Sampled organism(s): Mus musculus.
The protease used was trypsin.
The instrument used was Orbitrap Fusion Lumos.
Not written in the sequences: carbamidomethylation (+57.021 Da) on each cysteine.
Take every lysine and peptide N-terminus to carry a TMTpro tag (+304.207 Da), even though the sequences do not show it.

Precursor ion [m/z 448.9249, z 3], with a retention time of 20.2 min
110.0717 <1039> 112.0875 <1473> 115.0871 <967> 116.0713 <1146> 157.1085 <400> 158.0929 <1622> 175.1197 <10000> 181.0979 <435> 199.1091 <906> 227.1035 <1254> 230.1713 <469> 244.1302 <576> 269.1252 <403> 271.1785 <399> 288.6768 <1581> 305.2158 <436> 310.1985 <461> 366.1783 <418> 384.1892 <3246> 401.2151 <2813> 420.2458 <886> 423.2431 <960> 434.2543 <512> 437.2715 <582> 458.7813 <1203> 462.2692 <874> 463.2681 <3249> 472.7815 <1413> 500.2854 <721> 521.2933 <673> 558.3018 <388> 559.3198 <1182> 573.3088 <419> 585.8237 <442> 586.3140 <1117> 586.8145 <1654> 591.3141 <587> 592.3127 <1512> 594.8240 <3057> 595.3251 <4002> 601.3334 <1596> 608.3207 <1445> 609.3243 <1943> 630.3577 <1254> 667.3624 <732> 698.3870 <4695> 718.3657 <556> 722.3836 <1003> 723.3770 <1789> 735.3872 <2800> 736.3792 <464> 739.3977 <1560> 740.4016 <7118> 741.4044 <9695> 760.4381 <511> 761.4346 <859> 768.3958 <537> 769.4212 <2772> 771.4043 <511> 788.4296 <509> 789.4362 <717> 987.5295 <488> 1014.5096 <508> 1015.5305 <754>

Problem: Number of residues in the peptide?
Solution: 9 residues in total.

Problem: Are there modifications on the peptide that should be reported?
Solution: Negative.

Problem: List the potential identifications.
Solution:
1. DRAPTVPER, 0.99

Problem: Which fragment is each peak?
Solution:
175.1197 y1
401.2151 y3
500.2854 y4
601.3334 y5
698.3870 y6
769.4212 y7
463.2681 y8++
420.2458 b1
288.6768 b2++
423.2431 b5++
472.7815 b6++
585.8237 b8++
157.1085 y1-H2O
158.0929 y1-NH3
384.1892 y3-NH3
559.3198 b2-NH3
630.3577 b3-NH3
112.0875 Imm-R-NH3
305.2158 intact tag

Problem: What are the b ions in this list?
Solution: b1, b2, b5, b6 and b8.

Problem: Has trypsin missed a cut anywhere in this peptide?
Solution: 1 (after R2).

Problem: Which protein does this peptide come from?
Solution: Microtubule-associated protein 6 (Map6, Q7TSJ2), residues 729 to 737.

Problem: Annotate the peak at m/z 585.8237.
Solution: The peak at m/z 585.8237 is assigned to b8++, which represents the first 8 residues (DRAPTVPE), charge 2+.